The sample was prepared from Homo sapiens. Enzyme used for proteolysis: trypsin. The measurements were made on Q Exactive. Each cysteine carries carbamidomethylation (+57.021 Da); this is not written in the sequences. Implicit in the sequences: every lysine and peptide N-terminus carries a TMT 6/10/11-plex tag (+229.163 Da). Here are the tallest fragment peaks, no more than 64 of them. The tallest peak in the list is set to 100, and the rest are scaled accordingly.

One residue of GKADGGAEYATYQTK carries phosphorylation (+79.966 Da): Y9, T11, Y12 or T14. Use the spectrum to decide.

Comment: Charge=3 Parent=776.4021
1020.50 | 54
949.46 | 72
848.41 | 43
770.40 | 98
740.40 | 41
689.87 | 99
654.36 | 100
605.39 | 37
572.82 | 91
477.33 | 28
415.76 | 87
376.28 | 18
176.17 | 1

The peptide is GKADGGAEYATY(ph)QTK, with the modification on Y12. Looking at b11++ at 740.40 and y4 at 848.41, the match is with Y12, not with T11. The site that agrees with y2 at 477.33 and y3 at 605.39 is Y12 and not T14. Fits Y12, not Y9: b9++ at 654.36, b10++ at 689.87 and y5 at 949.46.

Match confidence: firm, 99%
Ions assigned: y1 376.28 | y2 477.33 | y3 605.39 | y4 848.41 | y5 949.46 | y6 1020.50 | b4++ 415.76 | b8++ 572.82 | b9++ 654.36 | b10++ 689.87 | b11++ 740.40 | precursor-H2O+++ 770.40